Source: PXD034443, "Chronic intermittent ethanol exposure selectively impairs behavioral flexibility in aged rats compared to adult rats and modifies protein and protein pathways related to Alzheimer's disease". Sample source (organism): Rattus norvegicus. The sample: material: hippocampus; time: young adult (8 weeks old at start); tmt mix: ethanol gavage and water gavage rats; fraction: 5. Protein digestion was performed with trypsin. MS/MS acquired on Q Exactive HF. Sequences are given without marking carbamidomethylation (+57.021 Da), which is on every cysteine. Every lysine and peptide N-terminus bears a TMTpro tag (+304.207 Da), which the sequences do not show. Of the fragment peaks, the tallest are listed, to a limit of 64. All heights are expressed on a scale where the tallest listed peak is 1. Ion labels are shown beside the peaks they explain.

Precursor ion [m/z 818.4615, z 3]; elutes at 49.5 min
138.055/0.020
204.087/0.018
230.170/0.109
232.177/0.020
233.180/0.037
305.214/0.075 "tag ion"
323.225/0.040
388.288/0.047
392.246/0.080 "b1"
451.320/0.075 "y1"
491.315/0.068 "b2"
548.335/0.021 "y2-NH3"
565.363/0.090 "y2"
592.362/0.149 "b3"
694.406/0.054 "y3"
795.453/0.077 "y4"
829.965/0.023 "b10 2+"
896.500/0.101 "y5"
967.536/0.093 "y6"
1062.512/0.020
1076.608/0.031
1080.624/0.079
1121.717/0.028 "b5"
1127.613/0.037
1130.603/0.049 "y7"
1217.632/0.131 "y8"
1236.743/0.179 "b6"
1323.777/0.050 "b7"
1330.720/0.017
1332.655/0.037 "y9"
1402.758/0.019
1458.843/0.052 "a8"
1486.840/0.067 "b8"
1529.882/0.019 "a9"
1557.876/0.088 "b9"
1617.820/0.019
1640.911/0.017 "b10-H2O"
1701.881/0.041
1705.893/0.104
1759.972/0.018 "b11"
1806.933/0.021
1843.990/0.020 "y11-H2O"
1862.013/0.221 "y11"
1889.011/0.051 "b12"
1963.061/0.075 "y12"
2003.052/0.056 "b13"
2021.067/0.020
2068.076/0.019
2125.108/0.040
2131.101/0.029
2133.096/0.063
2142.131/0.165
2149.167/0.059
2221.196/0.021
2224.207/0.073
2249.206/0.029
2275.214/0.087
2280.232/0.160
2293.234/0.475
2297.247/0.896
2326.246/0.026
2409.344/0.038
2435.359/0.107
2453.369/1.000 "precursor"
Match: SVTPKN[Deamidated]SYATTENK, 99%
Modifications: deamidation on N6; Formula: C89[13C]21H180N20[15N]6O35; Precursor mass error: -0.2 ppm; Bonds covered: 12 of 13; Protein match: BAR/IMD domain-containing adapter protein 2 (Baiap2, Q6GMN2); Order taken from the database: P4-K5